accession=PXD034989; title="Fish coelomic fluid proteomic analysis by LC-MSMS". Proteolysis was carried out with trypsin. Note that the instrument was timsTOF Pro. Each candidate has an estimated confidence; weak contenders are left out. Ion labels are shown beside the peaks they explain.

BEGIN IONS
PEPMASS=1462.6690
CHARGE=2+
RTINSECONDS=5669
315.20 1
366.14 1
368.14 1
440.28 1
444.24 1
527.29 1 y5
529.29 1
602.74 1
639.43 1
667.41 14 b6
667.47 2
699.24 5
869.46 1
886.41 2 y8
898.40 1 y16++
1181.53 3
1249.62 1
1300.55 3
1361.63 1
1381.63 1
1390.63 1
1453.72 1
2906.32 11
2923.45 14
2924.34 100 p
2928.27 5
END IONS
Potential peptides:
1. VIILNNWEM[Oxidation]C[Carbamidomethyl]ADMLATFEETPDPAK - toss-up
2. VIILNNWEMC[Carbamidomethyl]ADM[Oxidation]LATFEETPDPAK - long shot
Precursor neutral mass: 2923.323 Da